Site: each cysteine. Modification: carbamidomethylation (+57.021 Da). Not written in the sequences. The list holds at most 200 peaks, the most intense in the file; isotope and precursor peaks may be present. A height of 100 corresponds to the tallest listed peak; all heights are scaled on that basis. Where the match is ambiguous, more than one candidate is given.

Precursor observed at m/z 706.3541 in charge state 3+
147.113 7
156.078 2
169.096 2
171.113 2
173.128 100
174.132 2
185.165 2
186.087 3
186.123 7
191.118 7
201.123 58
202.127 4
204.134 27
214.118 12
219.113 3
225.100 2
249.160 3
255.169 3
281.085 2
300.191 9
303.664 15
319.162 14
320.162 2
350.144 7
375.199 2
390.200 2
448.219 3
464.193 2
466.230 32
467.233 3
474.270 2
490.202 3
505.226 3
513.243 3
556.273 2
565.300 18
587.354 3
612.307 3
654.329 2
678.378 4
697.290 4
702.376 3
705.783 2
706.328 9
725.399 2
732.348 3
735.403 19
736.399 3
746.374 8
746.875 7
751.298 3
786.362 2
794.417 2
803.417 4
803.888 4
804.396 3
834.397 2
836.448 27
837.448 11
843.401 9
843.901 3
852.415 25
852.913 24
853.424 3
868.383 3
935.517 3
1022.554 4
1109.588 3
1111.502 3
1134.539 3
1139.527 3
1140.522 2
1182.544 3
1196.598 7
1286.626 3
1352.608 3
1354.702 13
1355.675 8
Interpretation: SLVNPN[+0.9840]HGTSSSVTGLVFDGK, probability 0.98
Formula: C91H145N25O33
Calculated mass: 2116.0437 Da
Precursor mass error: -1.5 ppm
Matched intensity: 74%
Bonds covered: 16 of 20
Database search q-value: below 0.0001
Protein match: Glucosyltransferase-SI (gtfC, P13470)
Species: Streptococcus mutans
Neutral mass: 2116.040 Da
Order taken from the database: S1-L2, H7-S10
Annotation: 147.11 = y1, 171.11 = internal-GL, 173.13 = a2, 174.13 = a2 13C, 186.12 = y2-18, 201.12 = b2, 202.13 = b2 13C, 204.13 = y2, 214.12 = internal-VN, 300.19 = b3, 319.16 = y3, 320.16 = y3 13C, 350.14 = internal-PN[+0.9840]H, 448.22 = y4-18, 466.23 = y4, 467.23 = y4 13C, 565.30 = y5, 678.38 = y6, 735.40 = y7, 746.37 = y15^2+, 746.88 = y15^2+ 13C, 803.89 = y16^2+, 804.40 = y16^2+ 13C, 836.45 = y8, 837.45 = y8 13C, 843.40 = y17-18^2+, 843.90 = y17-18^2+ 13C, 852.42 = y17^2+, 852.91 = y17^2+ 13C, 935.52 = y9, 1022.55 = y10, 1109.59 = y11, 1182.54 = b12

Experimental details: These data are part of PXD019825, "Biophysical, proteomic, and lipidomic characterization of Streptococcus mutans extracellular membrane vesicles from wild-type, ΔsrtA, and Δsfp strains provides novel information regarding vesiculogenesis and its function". The sample under study is from Streptococcus mutans serotype C. The sample: material: cytoplasmic membrane; medium: Terleckyj defined medium; genotype: wild type. The proteins had been digested by trypsin. Mass spectrometer used: Q Exactive HF.